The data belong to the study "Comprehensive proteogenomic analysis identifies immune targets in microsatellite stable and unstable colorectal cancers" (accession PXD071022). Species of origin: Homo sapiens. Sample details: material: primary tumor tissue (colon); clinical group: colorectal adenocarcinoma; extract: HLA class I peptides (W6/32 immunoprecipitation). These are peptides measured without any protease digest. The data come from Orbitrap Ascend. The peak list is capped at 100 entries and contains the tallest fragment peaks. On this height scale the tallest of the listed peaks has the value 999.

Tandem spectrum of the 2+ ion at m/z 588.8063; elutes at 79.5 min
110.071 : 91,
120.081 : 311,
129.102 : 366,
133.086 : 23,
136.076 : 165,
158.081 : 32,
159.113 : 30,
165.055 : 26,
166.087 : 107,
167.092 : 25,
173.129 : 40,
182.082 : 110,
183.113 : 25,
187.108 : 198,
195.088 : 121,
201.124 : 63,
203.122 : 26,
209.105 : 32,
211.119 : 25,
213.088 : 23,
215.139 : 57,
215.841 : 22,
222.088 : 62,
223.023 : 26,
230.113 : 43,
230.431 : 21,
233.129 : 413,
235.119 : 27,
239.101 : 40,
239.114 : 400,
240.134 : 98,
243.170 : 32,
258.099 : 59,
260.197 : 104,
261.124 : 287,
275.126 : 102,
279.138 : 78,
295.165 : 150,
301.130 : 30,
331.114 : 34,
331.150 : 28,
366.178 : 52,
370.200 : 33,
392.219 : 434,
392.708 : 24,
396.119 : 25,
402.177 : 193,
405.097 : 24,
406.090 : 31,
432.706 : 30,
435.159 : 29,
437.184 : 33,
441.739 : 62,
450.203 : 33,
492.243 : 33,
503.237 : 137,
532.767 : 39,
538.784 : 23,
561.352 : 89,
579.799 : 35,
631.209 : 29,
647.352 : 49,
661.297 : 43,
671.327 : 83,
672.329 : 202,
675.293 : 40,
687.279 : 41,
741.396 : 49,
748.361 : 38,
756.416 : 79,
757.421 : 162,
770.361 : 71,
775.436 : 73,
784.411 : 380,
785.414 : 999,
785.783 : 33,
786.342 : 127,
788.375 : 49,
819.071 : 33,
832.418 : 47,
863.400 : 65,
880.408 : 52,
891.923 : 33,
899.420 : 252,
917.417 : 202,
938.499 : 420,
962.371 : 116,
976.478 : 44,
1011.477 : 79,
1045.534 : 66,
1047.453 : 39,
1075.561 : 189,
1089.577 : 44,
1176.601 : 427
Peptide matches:
- THYWSLEKL: 0.99
PTMs: none
Molecular formula: C56H81N13O15
Monoisotopic mass: 1175.5975 Da
Error: +0.5 ppm
Backbone bonds with an ion: 6 of 8
Protein match: Kinesin-like protein KIF1B (KIF1B, O60333)
Position in protein: 837-845
Residues whose order the peaks leave open: W4-S5, K8-L9
Fragment matches: 110.07 immonium H, 136.08 immonium Y, 211.12 a2, 239.11 b2, 243.17 y2-NH3, 260.20 y2, 402.18 b3, 437.18 int YWS, 450.20 b7-H2O++, 579.80 precursor-H2O++, 675.29 b5, 757.42 y6-H2O, 770.36 b6-H2O, 775.44 y6, 788.38 b6, 917.42 b7, 938.50 y7, 1075.56 y8, 1176.60 precursor